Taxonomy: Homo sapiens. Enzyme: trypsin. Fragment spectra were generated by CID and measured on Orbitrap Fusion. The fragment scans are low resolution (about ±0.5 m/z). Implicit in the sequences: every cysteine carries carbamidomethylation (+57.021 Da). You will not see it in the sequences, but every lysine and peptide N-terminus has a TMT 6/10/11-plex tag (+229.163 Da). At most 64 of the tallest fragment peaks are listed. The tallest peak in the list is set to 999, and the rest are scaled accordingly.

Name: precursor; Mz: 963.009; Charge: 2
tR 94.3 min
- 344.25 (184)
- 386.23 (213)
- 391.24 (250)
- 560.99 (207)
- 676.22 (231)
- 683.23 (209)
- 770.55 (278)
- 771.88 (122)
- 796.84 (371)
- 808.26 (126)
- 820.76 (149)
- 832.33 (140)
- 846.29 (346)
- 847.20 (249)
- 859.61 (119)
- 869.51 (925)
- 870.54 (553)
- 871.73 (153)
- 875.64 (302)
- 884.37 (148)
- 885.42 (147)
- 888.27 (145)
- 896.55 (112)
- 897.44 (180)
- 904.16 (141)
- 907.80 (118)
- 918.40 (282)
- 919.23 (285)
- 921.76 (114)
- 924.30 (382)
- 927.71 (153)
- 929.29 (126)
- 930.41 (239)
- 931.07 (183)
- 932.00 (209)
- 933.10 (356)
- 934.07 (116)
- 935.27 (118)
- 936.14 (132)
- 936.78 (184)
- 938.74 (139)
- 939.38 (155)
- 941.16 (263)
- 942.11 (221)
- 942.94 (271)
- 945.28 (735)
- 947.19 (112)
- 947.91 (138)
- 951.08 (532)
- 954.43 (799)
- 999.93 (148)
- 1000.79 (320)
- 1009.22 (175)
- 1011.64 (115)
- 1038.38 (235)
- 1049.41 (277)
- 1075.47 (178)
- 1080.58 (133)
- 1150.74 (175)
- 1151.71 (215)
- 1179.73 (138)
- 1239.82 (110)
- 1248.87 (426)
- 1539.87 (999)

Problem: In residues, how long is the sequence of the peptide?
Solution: The peptide has 14 residues.

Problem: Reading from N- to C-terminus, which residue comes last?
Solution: R = arginine.

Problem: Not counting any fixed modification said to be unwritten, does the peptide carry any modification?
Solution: Negative.

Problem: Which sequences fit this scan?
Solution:
  RPMSAYMLWLNASR, probability 0.98

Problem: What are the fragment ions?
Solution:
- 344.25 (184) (unknown)
- 386.23 (213) (b_1)
- 391.24 (250) (unknown)
- 560.99 (207) (unknown)
- 676.22 (231) (unknown)
- 683.23 (209) (unknown)
- 770.55 (278) (y_13 2+)
- 771.88 (122) (unknown)
- 796.84 (371) (b_11 2+)
- 808.26 (126) (unknown)
- 820.76 (149) (unknown)
- 832.33 (140) (unknown)
- 846.29 (346) (unknown)
- 847.20 (249) (unknown)
- 859.61 (119) (y_7)
- 869.51 (925) (unknown)
- 870.54 (553) (unknown)
- 871.73 (153) (unknown)
- 875.64 (302) (unknown)
- 884.37 (148) (unknown)
- 885.42 (147) (unknown)
- 888.27 (145) (unknown)
- 896.55 (112) (unknown)
- 897.44 (180) (unknown)
- 904.16 (141) (unknown)
- 907.80 (118) (unknown)
- 918.40 (282) (b_6-NH3)
- 919.23 (285) (unknown)
- 921.76 (114) (unknown)
- 924.30 (382) (unknown)
- 927.71 (153) (unknown)
- 929.29 (126) (unknown)
- 930.41 (239) (unknown)
- 931.07 (183) (unknown)
- 932.00 (209) (unknown)
- 933.10 (356) (unknown)
- 934.07 (116) (unknown)
- 935.27 (118) (b_6)
- 936.14 (132) (unknown)
- 936.78 (184) (unknown)
- 938.74 (139) (unknown)
- 939.38 (155) (unknown)
- 941.16 (263) (unknown)
- 942.11 (221) (unknown)
- 942.94 (271) (unknown)
- 945.28 (735) (unknown)
- 947.19 (112) (unknown)
- 947.91 (138) (unknown)
- 951.08 (532) (unknown)
- 954.43 (799) (precursor-H2O 2+)
- 999.93 (148) (unknown)
- 1000.79 (320) (unknown)
- 1009.22 (175) (unknown)
- 1011.64 (115) (unknown)
- 1038.38 (235) (unknown)
- 1049.41 (277) (b_7-NH3)
- 1075.47 (178) (unknown)
- 1080.58 (133) (unknown)
- 1150.74 (175) (unknown)
- 1151.71 (215) (unknown)
- 1179.73 (138) (b_8)
- 1239.82 (110) (unknown)
- 1248.87 (426) (unknown)
- 1539.87 (999) (y_13)

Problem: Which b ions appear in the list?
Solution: b1, b6, b8 and b11.

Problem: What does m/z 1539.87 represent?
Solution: m/z 1539.87 represents y_13, namely the last 13 residues (PMSAYMLWLNASR), charge 1+.

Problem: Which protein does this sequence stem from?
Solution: FACT complex subunit SSRP1 (SSRP1, Q08945), residues 549 to 562.